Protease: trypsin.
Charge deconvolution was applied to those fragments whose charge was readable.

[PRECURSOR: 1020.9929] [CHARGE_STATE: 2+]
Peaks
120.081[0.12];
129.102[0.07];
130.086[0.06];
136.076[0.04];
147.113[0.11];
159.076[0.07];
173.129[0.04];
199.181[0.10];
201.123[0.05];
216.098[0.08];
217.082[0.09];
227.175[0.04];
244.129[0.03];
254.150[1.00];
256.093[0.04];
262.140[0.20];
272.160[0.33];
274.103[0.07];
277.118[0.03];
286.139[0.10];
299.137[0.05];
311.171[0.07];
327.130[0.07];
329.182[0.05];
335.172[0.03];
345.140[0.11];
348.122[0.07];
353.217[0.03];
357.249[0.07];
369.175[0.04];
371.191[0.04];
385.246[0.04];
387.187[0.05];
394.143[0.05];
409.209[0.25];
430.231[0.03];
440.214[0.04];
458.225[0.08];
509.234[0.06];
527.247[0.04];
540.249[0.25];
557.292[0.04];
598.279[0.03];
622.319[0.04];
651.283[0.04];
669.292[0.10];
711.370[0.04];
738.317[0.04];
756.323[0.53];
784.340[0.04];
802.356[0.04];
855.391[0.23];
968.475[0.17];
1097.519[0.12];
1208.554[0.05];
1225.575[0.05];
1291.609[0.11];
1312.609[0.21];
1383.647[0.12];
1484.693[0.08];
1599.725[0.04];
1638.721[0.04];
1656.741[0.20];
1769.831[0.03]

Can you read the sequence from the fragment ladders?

The neutral mass of the precursor (m/z 1020.9929, 2+) is 2039.971 Da.

y ions read from the C-terminal end; the starting point is water plus a proton (19.018):
y1 147.113: +128.095 = K
y2 262.140: +115.027 = D
y3 409.209: +147.069 = F
y4 540.249: +131.040 = M
y5 669.292: +129.043 = E
y6 756.323: +87.031 = S
y7 855.391: +99.068 = V
y8 968.475: +113.084 = L/I
y9 1097.519: +129.044 = E
y10 1225.575: +128.056 = Q
y11 1312.609: +87.034 = S
y12 1383.647: +71.038 = A
y13 1484.693: +101.046 = T
y14 1599.725: +115.032 = D
y15 1656.741: +57.016 = G
y16 1769.831: +113.090 = L/I
Last y -> MH+ (whole peptide): 271.15 = a gap that could be D + R

b-ion ladder, read starting at the N-terminus, from a single proton (1.007):
b2 159.076: +158.069 = a gap that could be A + S, or G + T
b3 272.160: +113.084 = L/I
b4 385.246: +113.086 = L/I
b6 557.292: +172.046 = a gap that could be D + G

Reading, N- to C-terminus: <gap 158.069>LLGDTASQELVSEMFDK (unresolved stretches are given as masses). Leu and Ile weigh the same, so both are written L.

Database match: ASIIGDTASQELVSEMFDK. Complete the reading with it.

- AS: calculated 158.069, observed 158.069
The peptide's calculated mass is 2039.972 Da.

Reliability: 0.99
Fragment matches: 254.15 -> b3-18, 756.32 -> y6, 272.16 -> b3, 540.25 -> y4, 409.21 -> y3, 855.39 -> y7, 1312.61 -> y11, 262.14 -> y2, 1656.74 -> y15, 968.48 -> y8, 1097.52 -> y9, 120.08 -> imm F, 1383.65 -> y12, 147.11 -> y1, 345.14 -> int SQE, 199.18 -> int II-28, 669.29 -> y5, 286.14 -> int IGD, 217.08 -> int DT, 458.23 -> int SQEL, 1484.69 -> y13, 216.10 -> int SQ, 348.12 -> int SEM, 327.13 -> int SQE-18, 129.10 -> y1-18, 357.25 -> a4, 274.10 -> int GDT, 159.08 -> b2, 130.09 -> y1-17, 387.19 -> int IGDT, 201.12 -> int SI, 1225.58 -> y10, 1208.55 -> y10-17, 394.14 -> int MFD, 557.29 -> b6, 385.25 -> b4, 227.18 -> int II, 173.13 -> int SI-28, 651.28 -> y5-18, 1599.73 -> y14, 738.32 -> y6-18, 711.37 -> b8-18, 256.09 -> int GDT-18, 1638.72 -> y15-18, 371.19 -> int QEL, 1769.83 -> y16, 244.13 -> y2-18